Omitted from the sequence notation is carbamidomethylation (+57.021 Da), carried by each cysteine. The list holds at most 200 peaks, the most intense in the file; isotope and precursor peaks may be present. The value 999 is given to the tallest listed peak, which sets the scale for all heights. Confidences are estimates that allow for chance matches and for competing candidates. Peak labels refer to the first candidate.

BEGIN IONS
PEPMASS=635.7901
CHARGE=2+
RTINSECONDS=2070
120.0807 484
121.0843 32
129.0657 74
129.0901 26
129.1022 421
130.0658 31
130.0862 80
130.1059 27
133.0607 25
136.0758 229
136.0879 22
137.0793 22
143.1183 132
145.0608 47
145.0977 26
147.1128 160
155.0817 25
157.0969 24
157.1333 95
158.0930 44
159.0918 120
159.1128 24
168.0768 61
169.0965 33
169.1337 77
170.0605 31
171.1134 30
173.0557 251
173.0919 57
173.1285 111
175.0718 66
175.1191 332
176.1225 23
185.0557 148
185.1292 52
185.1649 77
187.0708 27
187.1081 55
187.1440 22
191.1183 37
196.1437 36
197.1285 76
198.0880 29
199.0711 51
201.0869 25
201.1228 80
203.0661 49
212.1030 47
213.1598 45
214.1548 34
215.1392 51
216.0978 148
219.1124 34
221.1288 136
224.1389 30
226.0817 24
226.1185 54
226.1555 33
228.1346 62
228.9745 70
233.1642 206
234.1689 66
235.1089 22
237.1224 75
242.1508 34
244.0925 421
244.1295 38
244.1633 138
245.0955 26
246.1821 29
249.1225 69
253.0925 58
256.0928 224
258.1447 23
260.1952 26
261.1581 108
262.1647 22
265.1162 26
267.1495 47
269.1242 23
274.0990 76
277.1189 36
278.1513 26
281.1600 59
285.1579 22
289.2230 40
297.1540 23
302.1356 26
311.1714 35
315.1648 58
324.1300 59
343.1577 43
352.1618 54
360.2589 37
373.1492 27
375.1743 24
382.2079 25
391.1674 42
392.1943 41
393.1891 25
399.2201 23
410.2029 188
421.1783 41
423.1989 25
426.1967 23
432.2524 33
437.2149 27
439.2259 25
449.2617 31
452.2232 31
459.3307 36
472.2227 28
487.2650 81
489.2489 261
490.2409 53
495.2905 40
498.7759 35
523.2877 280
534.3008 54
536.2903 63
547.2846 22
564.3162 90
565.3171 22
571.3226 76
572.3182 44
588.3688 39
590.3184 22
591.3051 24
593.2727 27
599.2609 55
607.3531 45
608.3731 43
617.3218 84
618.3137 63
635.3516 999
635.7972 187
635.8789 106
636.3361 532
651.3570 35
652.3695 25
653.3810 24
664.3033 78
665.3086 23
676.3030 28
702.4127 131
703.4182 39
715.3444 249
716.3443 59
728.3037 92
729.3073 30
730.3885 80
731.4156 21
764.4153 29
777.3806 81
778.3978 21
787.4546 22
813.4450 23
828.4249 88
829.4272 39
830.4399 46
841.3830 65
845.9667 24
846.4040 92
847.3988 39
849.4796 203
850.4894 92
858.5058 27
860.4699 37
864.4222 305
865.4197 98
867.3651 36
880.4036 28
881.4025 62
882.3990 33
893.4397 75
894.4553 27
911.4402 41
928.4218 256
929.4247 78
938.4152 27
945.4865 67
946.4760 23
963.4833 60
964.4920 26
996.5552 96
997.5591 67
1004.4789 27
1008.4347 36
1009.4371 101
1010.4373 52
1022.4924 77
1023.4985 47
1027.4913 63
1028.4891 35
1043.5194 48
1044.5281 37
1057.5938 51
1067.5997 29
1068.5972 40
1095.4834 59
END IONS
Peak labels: 136.0758 is imm. Y, 137.0793 is imm. Y 13C, 145.0608 is a2, 158.0930 is y1-NH3, 173.0557 is b2, 175.1191 is y1, 176.1225 is y1 13C, 216.0978 is a3, 226.0817 is b3-H2O, 228.1346 is internal GAV, 244.0925 is b3, 245.0955 is b3 13C, 258.1447 is internal AVS, 315.1648 is a4, 343.1577 is b4, 452.2232 is y3, 599.2609 is y4, 664.3033 is y5-CH4SO, 665.3086 is y5-CH4SO 13C, 728.3037 is y5, 729.3073 is y5 13C, 841.3830 is y6, 864.4222 is y7-CH4SO, 865.4197 is y7-CH4SO 13C, 928.4218 is y7, 929.4247 is y7 13C, 963.4833 is y8-CH4SO, 964.4920 is y8-CH4SO 13C, 1027.4913 is y8, 1028.4891 is y8 13C
Candidates, best first:
1) DGAVSLEM(+15.99)NYR - 0.99
Chemical formula: C52H83N15O20S | Theoretical neutral mass: 1269.5660 Da | Cleavages seen: 8 of 10 | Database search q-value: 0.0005 | Observed mass: 1269.566 Da | Order not fixed by the main ion series: D1-G2, N9-Y10

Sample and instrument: Sample details: organism: Metallosphaera javensis; material: whole cells; treatment: none (host monoculture). For digestion, trypsin was used. Recorded with HCD fragmentation (instrument: Orbitrap Exploris 480).